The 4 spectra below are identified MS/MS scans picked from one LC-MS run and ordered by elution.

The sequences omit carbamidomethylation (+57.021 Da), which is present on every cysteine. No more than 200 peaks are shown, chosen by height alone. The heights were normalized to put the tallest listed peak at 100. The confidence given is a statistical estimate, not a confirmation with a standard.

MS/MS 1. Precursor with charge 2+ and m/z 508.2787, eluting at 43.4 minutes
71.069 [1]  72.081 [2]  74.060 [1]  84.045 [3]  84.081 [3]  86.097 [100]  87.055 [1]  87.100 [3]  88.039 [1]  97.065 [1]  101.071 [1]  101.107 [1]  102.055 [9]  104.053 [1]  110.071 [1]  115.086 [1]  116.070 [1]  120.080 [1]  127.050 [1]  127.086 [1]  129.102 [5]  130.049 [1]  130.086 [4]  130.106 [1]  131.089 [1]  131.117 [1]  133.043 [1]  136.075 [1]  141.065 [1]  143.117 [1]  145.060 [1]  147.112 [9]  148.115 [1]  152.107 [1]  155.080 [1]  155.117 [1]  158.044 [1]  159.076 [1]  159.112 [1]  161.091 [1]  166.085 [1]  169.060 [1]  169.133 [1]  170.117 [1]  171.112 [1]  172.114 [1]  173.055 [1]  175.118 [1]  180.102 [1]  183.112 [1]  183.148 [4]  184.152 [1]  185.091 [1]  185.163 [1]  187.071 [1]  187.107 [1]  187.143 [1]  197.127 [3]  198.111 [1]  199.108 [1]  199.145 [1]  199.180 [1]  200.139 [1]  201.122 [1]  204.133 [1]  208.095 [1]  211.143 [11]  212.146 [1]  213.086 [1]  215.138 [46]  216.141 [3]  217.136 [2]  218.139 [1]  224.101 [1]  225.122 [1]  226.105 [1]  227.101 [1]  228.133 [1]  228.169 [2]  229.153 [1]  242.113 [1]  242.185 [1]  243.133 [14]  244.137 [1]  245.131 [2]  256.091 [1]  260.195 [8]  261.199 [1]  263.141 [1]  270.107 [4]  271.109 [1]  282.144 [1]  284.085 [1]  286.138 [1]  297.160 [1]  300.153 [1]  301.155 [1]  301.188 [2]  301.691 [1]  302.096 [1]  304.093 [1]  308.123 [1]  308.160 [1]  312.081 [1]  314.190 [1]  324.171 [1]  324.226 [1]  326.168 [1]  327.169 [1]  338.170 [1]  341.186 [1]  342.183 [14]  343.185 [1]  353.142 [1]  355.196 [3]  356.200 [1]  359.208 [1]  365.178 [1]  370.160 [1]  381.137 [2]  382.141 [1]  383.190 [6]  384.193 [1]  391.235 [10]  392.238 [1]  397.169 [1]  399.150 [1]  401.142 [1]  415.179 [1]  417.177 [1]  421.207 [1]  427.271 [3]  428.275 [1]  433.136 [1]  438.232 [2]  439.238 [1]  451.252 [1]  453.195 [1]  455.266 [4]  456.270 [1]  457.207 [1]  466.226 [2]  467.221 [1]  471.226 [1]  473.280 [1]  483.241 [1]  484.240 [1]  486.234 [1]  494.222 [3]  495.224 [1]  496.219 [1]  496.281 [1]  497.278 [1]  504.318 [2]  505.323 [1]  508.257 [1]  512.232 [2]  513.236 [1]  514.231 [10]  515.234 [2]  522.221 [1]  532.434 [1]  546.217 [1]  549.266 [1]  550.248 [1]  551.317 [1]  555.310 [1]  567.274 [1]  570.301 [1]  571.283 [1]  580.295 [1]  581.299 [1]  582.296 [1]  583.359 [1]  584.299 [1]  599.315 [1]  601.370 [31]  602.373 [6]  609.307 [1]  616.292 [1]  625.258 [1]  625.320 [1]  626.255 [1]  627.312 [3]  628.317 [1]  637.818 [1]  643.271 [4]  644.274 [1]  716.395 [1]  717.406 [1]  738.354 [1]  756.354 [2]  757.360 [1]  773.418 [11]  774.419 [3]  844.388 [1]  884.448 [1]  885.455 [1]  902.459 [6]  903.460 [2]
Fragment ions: 147.112 = y1 +K | 260.195 = y2 +I | 391.235 = y3 +M | 504.318 = y4 +L | 601.370 = y5 +P | 301.188 = y5(2+) | 716.395 = y6 +D | 773.418 = y7 +G | 902.459 = y8 +E | 243.133 = b2 +LE | 300.153 = b3 +G | 415.179 = b4 +D | 512.232 = b5 +P | 625.320 = b6 +L | 756.354 = b7 +M | 129.102 = y1-H2O | 130.086 = y1-NH3 | 242.185 = y2-H2O | 884.448 = y8-H2O | 225.122 = b2-H2O | 282.144 = b3-H2O | 397.169 = b4-H2O | 494.222 = b5-H2O | 215.138 = a2 | 484.240 = a5 | 145.060 = internal GD-CO | 159.076 = internal EG-CO | 169.060 = internal EG-H2O | 173.055 = internal GD | 183.148 = internal PL-CO | 185.091 = internal DP-CO | 187.071 = internal EG | 211.143 = internal PL | 213.086 = internal DP | 217.136 = internal LM-CO | 245.131 = internal LM | 270.107 = internal GDP | 284.085 = internal EGD-H2O | 302.096 = internal EGD | 326.168 = internal DPL | 342.183 = internal PLM | 383.190 = internal GDPL | 399.150 = internal EGDP | 455.266 = internal PLMI | 457.207 = internal DPLM | 84.045 = immonium E-H2O | 84.081 = immonium K-NH3 | 86.097 = immonium L/I | 88.039 = immonium D | 101.107 = immonium K | 102.055 = immonium E | 104.053 = immonium M | 87.100 = immonium L/I+i | 130.106 = y1-H2O+i | 131.089 = y1-NH3+i | 148.115 = y1+i | 184.152 = internal PL-CO+i | 212.146 = internal PL+i | 216.141 = a2+i | 218.139 = internal LM-CO+i | 244.137 = b2+i | 261.199 = y2+i | 271.109 = internal GDP+i | 301.155 = b3+i | 301.691 = y5(2+)+i | 327.169 = internal DPL+i | 343.185 = internal PLM+i | 384.193 = internal GDPL+i | 392.238 = y3+i | 456.270 = internal PLMI+i | 495.224 = b5-H2O+i | 505.323 = y4+i | 513.236 = b5+i | 602.373 = y5+i | 757.360 = b7+i | 774.419 = y7+i | 885.455 = y8-H2O+i | 903.460 = y8+i
Likeliest peptide: LEGDPLMIK
How sure: near certain, 99%
Next best: none
Monoisotopic mass: 1014.5420 Da; Species: Phaeodactylum tricornutum; Observed mass: 1014.543 Da

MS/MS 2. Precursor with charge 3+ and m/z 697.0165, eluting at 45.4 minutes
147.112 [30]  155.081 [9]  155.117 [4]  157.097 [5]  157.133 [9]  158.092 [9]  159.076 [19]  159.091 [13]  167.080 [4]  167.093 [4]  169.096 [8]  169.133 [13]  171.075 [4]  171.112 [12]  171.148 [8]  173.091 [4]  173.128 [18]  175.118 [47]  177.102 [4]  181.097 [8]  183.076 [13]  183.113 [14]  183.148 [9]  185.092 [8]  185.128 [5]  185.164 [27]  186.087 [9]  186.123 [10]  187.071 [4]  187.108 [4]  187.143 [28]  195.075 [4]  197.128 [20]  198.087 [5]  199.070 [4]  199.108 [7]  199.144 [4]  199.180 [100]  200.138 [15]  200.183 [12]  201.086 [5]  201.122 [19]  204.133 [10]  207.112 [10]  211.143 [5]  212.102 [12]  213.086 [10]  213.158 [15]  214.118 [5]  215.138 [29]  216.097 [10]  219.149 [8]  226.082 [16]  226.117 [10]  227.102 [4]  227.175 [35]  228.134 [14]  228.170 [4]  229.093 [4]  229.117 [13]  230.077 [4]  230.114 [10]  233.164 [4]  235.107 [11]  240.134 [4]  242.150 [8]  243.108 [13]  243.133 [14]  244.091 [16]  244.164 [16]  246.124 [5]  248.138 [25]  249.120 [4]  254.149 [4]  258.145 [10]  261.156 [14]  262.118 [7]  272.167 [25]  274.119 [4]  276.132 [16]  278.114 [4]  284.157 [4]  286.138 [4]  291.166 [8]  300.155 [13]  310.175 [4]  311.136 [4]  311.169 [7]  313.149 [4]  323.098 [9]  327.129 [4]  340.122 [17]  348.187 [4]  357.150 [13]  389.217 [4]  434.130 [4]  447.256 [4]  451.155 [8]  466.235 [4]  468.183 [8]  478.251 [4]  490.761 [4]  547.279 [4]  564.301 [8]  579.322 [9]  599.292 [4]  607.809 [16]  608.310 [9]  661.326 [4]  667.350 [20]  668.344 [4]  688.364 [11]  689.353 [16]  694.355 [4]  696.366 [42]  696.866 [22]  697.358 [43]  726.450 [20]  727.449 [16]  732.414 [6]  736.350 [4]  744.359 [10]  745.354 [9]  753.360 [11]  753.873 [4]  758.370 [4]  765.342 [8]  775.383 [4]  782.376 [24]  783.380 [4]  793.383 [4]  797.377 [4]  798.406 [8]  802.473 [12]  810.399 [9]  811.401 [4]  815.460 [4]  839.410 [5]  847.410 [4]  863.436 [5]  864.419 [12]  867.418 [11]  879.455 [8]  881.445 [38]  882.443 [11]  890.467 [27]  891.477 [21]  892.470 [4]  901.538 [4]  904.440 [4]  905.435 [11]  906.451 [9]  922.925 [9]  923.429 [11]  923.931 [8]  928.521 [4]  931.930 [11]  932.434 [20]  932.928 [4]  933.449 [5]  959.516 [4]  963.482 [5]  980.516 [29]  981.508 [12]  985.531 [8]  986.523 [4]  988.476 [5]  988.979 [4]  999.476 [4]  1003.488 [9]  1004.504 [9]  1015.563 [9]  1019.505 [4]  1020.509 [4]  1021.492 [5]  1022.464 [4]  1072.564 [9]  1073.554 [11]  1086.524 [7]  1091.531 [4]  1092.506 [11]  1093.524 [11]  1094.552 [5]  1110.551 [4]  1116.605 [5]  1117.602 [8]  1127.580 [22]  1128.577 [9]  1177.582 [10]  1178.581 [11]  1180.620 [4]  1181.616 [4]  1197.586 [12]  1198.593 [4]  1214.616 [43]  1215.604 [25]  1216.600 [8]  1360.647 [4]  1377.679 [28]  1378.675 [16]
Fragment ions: 147.112 = y1 +K | 261.156 = y2 +N | 348.187 = y3 +S | 667.350 = y5 +RY | 782.376 = y6 +D | 881.445 = y7 +V | 980.516 = y8 +V | 490.761 = y8(2+) | 1127.580 = y9 +F | 564.301 = y9(2+) | 1214.616 = y10 +S | 607.809 = y10(2+) | 1377.679 = y11 +Y | 753.360 = y12(2+) +Q | 810.399 = y13(2+) +N | 867.418 = y14(2+) +N | 931.930 = y15(2+) +E | 988.476 = y16(2+) +L | 227.175 = b2 +LL | 765.342 = y6-NH3 | 863.436 = y7-H2O | 864.419 = y7-NH3 | 963.482 = y8-NH3 | 1110.551 = y9-NH3 | 1197.586 = y10-NH3 | 599.292 = y10-NH3(2+) | 1360.647 = y11-NH3 | 744.359 = y12-H2O(2+) | 922.925 = y15-H2O(2+) | 694.355 = b6-H2O | 1092.506 = b9-NH3 | 199.180 = a2 | 357.150 = internal NNQ | 200.183 = a2+i | 608.310 = y10(2+)+i | 783.380 = y6+i | 882.443 = y7+i | 923.429 = y15-H2O(2+)+i | 923.931 = y15-H2O(2+)+2i | 932.434 = y15(2+)+i | 932.928 = y15(2+)+2i | 988.979 = y16(2+)+i | 1128.577 = y9+i | 1198.593 = y10-NH3+i | 1378.675 = y11+i
Likeliest peptide: LLENNQYSFVVDRYSNK
How sure: near certain, 99%
Next best: none
Monoisotopic mass: 2088.0276 Da; Species: Phaeodactylum tricornutum; Observed mass: 2088.028 Da

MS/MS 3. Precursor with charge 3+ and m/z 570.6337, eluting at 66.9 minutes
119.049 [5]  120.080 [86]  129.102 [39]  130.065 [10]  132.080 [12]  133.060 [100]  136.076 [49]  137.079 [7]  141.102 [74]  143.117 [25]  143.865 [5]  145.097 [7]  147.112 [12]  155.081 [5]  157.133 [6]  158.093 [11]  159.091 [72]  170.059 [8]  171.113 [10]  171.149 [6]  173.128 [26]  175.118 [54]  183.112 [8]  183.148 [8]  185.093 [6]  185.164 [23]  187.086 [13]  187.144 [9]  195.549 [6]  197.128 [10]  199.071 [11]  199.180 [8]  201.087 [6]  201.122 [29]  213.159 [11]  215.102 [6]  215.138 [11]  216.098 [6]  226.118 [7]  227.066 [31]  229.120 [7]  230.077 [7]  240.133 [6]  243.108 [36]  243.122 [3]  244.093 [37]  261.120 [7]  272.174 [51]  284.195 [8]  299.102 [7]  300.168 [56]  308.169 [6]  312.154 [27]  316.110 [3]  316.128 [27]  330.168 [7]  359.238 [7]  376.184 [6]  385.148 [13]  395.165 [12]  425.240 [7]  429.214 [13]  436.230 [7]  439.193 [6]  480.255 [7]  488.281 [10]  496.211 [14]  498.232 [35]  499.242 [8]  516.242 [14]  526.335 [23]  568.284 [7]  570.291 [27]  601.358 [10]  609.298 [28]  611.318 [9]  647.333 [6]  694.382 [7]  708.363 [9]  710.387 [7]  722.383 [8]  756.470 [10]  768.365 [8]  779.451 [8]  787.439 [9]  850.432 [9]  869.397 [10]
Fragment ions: 133.060 = y1 +N | 261.120 = y2 +Q | 568.284 = y5 +HGI | 768.365 = y7 +AE | 869.397 = y8 +T | 300.168 = b2 +IW | 429.214 = b3 +E | 516.242 = b4 +S | 243.108 = y2-H2O | 244.093 = y2-NH3 | 498.232 = b4-H2O | 611.318 = b5-H2O | 710.387 = b6-H2O | 272.174 = a2 | 308.169 = internal HGI | 312.154 = internal ESI-H2O | 330.168 = internal ESI | 395.165 = internal AEHG | 436.230 = internal HGIQ | 439.193 = internal TAEH | 159.091 = immonium W
Likeliest peptide: IWESIVLTAEHGIQN
How sure: near certain, 99%
Next best: none
Monoisotopic mass: 1708.8784 Da; Species: Phaeodactylum tricornutum; Observed mass: 1708.879 Da

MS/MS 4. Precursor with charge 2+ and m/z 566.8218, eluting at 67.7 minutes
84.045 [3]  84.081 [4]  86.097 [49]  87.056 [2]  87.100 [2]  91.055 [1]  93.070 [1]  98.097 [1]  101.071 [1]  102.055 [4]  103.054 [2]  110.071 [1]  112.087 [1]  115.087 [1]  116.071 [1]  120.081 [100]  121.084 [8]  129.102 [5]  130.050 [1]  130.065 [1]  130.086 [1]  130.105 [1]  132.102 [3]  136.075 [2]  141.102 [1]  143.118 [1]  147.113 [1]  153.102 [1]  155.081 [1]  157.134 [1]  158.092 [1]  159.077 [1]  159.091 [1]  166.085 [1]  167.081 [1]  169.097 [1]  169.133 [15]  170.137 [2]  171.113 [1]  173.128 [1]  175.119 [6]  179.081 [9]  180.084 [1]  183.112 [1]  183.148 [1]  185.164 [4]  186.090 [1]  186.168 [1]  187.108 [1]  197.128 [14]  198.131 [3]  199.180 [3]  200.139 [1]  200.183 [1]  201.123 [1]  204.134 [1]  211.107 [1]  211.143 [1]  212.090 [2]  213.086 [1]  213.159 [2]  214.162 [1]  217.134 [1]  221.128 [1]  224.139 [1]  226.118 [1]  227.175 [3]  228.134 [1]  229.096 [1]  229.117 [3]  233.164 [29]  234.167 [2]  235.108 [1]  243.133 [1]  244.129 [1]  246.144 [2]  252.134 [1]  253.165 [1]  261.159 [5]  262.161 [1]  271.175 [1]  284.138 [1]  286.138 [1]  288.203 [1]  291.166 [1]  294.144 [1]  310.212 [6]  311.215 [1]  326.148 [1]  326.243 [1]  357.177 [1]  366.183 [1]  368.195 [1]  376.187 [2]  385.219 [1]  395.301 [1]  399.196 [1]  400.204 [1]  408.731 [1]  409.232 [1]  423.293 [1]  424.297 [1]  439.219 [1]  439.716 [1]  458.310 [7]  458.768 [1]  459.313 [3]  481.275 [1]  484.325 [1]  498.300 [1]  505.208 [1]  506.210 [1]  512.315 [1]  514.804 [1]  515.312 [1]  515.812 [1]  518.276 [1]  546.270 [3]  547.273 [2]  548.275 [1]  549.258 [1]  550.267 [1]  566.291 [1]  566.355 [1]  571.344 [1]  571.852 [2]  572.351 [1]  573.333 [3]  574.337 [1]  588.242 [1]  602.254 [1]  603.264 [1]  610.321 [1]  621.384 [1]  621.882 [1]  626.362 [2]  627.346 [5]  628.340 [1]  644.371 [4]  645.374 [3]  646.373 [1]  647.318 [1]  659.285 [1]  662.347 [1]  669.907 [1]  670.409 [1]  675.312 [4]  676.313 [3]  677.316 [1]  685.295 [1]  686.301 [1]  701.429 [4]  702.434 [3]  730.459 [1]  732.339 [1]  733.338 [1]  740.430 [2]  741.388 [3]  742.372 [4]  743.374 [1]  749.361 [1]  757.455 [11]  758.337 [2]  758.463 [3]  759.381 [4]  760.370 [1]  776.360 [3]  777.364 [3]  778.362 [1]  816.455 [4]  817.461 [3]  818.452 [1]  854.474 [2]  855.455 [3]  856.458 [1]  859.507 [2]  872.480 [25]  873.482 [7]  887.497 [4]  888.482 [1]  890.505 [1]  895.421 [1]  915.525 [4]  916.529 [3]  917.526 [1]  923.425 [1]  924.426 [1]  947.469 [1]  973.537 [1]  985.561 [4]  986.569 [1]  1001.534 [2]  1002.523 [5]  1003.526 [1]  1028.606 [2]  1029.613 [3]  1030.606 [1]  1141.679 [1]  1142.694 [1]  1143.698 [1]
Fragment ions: 132.102 = y1 +L | 246.144 = y2 +N | 644.371 = y5 +RLE | 757.455 = y6 +L | 872.480 = y7 +D | 985.561 = y8 +L | 261.159 = b2 +FL | 376.187 = b3 +D | 887.497 = b7 | 1001.534 = b8 +N | 228.134 = y2-H2O | 229.117 = y2-NH3 | 357.177 = y3-H2O | 626.362 = y5-H2O | 627.346 = y5-NH3 | 740.430 = y6-NH3 | 854.474 = y7-H2O | 855.455 = y7-NH3 | 628.340 = b5-NH3 | 233.164 = a2 | 859.507 = a7 | 243.133 = internal LE | 385.219 = internal DLR | 498.300 = internal LDLR | 512.315 = internal LRLE | 84.045 = immonium E-H2O | 86.097 = immonium L/I | 87.056 = immonium N | 102.055 = immonium E | 112.087 = immonium R-NH3 | 120.081 = immonium F | 87.100 = immonium L/I+i | 121.084 = immonium F+i | 234.167 = a2+i | 262.161 = b2+i | 645.374 = y5+i | 646.373 = y5+2i | 758.463 = y6+i | 856.458 = y7-NH3+i | 873.482 = y7+i | 986.569 = y8+i
Likeliest peptide: FLDLRLENL
How sure: near certain, 99%
Next best: none
Monoisotopic mass: 1131.6288 Da; Species: Phaeodactylum tricornutum; Observed mass: 1131.629 Da

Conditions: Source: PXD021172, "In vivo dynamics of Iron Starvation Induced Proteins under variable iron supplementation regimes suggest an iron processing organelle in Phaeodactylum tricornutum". The sample comes from Phaeodactylum tricornutum. The proteins had been digested by trypsin. The measurements were made on Q Exactive Plus.